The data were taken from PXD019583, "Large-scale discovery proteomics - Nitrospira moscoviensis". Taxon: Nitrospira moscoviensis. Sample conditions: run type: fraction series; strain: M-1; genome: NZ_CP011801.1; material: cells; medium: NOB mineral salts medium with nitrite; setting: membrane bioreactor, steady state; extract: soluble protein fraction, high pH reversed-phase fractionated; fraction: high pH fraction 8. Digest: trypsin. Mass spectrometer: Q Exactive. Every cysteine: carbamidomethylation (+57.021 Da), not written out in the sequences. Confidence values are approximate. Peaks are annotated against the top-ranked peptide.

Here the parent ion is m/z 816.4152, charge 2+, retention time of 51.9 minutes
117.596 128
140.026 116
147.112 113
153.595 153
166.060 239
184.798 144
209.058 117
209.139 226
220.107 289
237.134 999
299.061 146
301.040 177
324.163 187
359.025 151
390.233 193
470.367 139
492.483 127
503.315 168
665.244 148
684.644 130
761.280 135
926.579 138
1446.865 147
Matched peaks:
ion	m/z
y1	147.112
y4	390.233
y5	503.315
b2	237.134
b3	324.163
a2	209.139
Proposed sequence: VHSFISDEDVIATAK
ID confidence: 90%
Error: -2.7 ppm
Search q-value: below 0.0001
Source protein: Cobalt-precorrin-8X methylmutase (cbiC, A0A0K2GAX8)
Protein positions: 98-112